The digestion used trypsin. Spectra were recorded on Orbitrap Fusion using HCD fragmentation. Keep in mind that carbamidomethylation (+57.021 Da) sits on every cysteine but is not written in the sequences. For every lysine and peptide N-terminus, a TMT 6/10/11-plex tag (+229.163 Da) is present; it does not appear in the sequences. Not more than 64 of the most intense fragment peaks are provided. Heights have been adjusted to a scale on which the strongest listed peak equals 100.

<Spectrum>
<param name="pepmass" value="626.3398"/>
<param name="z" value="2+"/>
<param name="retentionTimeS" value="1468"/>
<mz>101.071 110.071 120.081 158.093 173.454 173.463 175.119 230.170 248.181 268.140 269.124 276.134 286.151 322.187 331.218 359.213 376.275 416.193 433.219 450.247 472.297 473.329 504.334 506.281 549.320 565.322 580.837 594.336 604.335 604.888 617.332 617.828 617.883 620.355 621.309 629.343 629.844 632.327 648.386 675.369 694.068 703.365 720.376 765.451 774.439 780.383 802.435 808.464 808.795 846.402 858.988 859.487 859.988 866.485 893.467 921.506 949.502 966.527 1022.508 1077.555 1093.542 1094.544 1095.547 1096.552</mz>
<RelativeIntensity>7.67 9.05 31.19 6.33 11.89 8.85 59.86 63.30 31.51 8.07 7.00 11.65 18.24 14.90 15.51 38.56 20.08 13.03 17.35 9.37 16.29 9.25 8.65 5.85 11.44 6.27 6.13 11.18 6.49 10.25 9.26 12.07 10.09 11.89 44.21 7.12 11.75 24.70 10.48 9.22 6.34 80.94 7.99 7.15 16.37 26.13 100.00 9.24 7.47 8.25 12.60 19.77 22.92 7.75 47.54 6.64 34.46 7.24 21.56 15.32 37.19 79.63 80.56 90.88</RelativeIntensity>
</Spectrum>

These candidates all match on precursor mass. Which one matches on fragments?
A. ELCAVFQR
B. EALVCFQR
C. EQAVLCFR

Option A, ELCAVFQR. Matched b and y fragment ions: 13 for A, 7 for B and 5 for C.

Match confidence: 99%
Labelled peaks: 101.071: imm Q | 120.081: imm F | 158.093: y1-NH3 | 175.119: y1 | 230.170: tag ion | 276.134: int FQ | 286.151: y2-NH3 | 331.218: a1 | 359.213: b1 | 433.219: y3-NH3 | 450.247: y3 | 472.297: b2 | 549.320: y4 | 604.335: a3 | 617.332: p-H2O++ | 617.828: p-NH3++ | 620.355: y5 | 632.327: b3 | 675.369: a4 | 703.365: b4 | 774.439: a5 | 780.383: y6 | 802.435: b5 | 893.467: y7 | 921.506: a6 | 949.502: b6 | 1077.555: b7